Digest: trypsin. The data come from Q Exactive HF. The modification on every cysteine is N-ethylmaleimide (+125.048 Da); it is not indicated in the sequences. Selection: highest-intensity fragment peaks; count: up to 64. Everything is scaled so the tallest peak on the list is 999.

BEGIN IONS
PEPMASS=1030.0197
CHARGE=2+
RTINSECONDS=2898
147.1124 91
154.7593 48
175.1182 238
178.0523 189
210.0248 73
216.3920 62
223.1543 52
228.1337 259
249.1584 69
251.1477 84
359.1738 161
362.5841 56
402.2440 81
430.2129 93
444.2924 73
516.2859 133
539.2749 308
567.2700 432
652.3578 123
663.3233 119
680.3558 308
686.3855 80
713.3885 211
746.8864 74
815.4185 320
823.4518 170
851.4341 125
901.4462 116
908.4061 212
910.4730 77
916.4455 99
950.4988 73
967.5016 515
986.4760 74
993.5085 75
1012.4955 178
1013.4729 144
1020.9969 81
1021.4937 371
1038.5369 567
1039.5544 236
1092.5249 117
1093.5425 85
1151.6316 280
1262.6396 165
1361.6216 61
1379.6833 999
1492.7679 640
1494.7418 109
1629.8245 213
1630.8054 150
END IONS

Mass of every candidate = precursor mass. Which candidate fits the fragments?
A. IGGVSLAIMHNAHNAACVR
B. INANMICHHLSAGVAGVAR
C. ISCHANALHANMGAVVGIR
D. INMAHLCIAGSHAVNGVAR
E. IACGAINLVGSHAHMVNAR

Selected: D, INMAHLCIAGSHAVNGVAR.

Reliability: confident
Fragment matches: 175.1182 is y1, 402.2440 is y4, 516.2859 is y5, 686.3855 is y7, 823.4518 is y8, 910.4730 is y9, 967.5016 is y10, 1038.5369 is y11, 1151.6316 is y12, 1379.6833 is y13, 1492.7679 is y14, 746.8864 is y14++, 1629.8245 is y15, 815.4185 is y15++, 916.4455 is y17++, 228.1337 is b2, 359.1738 is b3, 430.2129 is b4, 567.2700 is b5, 680.3558 is b6, 908.4061 is b7, 1021.4937 is b8, 1092.5249 is b9, 663.3233 is b6-NH3, 539.2749 is a5, 652.3578 is a6, 1020.9969 is parent-H2O++, 223.1543 is int HL-CO, 251.1477 is int HL